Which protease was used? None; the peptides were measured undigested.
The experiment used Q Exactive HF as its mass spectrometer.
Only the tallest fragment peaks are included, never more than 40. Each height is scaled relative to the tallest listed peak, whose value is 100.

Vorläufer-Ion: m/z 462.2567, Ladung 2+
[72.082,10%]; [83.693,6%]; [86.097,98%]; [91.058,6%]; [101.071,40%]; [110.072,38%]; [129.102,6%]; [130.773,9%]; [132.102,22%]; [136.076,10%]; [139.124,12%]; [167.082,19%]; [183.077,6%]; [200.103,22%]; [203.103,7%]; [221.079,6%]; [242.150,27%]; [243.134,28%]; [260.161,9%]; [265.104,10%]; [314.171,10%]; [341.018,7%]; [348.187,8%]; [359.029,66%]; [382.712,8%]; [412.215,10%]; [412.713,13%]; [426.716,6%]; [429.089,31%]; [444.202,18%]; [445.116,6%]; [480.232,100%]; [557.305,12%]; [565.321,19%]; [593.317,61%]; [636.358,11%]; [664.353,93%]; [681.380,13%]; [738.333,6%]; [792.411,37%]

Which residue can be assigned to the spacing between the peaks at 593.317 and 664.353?
Gap of 71.036 observed, consistent with residue mass 71.037 for alanine (A).

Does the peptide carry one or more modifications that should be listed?
Nope.

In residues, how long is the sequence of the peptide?
8 residues in total.

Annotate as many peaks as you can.
480.23: b4, 86.10: immonium L/I, 664.35: b6, 593.32: b5, 101.07: immonium Q, 110.07: immonium H, 792.41: b7, 243.13: y2-NH3, 242.15: y2-H2O, 132.10: y1, 200.10: internal-AQ, 565.32: a5, 636.36: a6, 314.17: y3-NH3, 260.16: y2

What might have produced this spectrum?
DRAHIAQL (95%)

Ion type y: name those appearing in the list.
y1 and y2.

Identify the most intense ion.
What appears at m/z 480.232 is b4, namely the first 4 residues (DRAH), charge 1+.

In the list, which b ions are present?
b4, b5, b6 and b7.